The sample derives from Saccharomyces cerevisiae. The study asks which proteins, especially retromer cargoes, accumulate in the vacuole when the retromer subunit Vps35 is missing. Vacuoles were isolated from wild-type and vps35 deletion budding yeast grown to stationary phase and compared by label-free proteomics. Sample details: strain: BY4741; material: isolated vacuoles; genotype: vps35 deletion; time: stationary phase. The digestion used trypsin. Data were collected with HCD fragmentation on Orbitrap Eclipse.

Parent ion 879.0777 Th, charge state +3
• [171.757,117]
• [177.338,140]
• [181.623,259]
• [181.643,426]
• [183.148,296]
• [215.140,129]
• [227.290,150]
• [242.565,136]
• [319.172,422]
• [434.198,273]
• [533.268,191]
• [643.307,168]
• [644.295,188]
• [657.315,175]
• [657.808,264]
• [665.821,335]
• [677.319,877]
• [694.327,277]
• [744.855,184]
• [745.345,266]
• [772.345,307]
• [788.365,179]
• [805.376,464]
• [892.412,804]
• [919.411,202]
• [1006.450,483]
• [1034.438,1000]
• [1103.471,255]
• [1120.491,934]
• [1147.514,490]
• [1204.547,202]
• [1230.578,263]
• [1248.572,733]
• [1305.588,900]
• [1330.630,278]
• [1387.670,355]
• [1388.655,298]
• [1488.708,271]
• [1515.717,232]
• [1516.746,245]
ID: DRLEEEFDLTGPINNSQGSVDSGR [0.99]
Calculated mass: 2634.2158 Da; Explained intensity: 79%; Backbone bonds with an ion: 15 of 23; Taxon: Saccharomyces cerevisiae; Observed mass: 2634.211 Da
Annotation:
mz,ion
1034.438,b(8)
1120.491,y(11)
1305.588,b(11)
677.319,y(7)
892.412,y(9)
1248.572,b(10)
1147.514,b(9)
1006.450,y(10)
805.376,y(8)
319.172,y(3)
1387.670,y(14)
665.821,y(13)++
772.345,b(6)
1330.630,y(13)
694.327,y(14)++
434.198,y(4)
1488.708,y(15)
1230.578,b(10)-H2O
1103.471,y(11)-NH3
1515.717,b(13)
919.411,b(7)
533.268,y(5)
644.295,b(11)-H2O++
744.855,y(15)++
657.315,y(13)-NH3++
643.307,b(5)
215.140,internal LT